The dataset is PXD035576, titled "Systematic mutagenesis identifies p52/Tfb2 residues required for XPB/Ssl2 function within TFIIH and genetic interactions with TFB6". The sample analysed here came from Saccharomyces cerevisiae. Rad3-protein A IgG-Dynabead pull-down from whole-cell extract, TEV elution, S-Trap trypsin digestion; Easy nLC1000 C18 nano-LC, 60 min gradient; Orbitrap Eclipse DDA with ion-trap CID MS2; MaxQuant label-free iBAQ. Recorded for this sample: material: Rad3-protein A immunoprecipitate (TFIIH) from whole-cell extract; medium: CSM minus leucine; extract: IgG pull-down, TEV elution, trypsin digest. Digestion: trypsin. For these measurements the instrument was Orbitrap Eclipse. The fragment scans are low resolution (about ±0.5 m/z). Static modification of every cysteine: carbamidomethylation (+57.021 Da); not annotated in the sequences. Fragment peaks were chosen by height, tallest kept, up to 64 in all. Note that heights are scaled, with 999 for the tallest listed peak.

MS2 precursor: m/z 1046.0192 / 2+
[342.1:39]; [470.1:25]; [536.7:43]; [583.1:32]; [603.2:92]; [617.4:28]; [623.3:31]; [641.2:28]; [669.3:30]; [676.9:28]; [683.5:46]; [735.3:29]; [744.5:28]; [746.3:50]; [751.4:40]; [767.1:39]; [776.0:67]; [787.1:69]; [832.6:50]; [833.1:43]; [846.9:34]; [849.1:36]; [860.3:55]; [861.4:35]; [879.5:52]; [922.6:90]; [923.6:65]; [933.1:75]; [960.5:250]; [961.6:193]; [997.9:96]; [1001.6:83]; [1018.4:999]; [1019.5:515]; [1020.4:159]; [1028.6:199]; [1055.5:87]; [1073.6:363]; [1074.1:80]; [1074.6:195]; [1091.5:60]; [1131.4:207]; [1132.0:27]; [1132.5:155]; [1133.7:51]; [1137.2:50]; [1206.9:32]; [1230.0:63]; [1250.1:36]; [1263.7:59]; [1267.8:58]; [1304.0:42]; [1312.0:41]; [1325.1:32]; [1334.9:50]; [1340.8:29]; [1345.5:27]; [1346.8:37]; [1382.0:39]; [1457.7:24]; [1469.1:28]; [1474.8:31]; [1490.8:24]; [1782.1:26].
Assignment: EFQIIDTLLPGLQDEVM[Oxidation]N (confidence 0.80)
Matched peaks: y5 at 623.3 | y6 at 751.4 | y9 at 1018.4 | y10 at 1131.4 | b6 at 746.3 | b8 at 960.5 | b9 at 1073.6 | b12 at 1340.8 | y9-NH3 at 1001.6 | b9-H2O at 1055.5 | a5 at 603.2 | b8 M+1 at 961.6 | y9 M+1 at 1019.5